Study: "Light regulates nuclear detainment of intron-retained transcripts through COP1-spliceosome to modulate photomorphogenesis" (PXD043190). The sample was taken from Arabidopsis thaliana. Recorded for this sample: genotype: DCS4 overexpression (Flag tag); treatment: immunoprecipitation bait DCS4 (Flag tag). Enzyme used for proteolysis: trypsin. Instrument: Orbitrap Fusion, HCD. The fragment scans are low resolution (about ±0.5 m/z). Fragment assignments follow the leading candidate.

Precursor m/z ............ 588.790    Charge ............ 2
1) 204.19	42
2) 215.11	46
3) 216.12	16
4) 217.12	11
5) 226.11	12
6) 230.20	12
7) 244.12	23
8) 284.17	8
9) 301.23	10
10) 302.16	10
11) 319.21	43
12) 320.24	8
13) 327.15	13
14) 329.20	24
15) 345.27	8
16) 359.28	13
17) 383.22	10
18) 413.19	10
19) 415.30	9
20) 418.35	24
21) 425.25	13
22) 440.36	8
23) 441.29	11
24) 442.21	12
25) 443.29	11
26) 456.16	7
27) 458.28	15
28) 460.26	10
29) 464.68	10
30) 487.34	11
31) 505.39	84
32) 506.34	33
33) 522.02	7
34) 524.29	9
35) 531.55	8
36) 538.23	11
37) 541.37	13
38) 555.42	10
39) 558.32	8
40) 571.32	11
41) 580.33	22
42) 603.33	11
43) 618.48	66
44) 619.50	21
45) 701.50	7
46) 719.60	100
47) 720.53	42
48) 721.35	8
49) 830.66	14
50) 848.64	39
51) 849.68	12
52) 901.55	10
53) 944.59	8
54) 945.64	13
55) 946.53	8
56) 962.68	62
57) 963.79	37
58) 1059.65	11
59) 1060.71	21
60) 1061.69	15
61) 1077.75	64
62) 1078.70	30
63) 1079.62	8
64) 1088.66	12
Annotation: y2 +GK 204.19 | y3 +D 319.21 | y4 +V 418.35 | y5 +S 505.39 | y6 +I 618.48 | y7 +T 719.60 | y8 +E 848.64 | y9 +N 962.68 | y10 +D 1077.75 | b2 +VD 215.11 | b3 +N 329.20 | b4 +E 458.28 | y5-H2O 487.34 | y7-H2O 701.50 | y9-H2O 944.59 | y10-H2O 1059.65 | b4-H2O 440.36 | b4-NH3 441.29 | b5-H2O 541.37 | a3 or y3-H2O 301.23 | y9-NH3 or a9 945.64 | y5 isotope 506.34 | y6 isotope 619.50 | y7 isotope 720.53 | y8 isotope 849.68 | y9 isotope 963.79 | y10 isotope 1078.70
Top candidate: VDNETISVDGK, probability 99%
Formula: C48H81N13O21 | Theoretical neutral mass: 1175.5670 Da | Explained intensity: 68% | Bonds covered: 9 of 10 | Measured neutral mass: 1175.565 Da | Peptide ends: one end was not made by the enzyme | Residues whose order the peaks leave open: G10-K11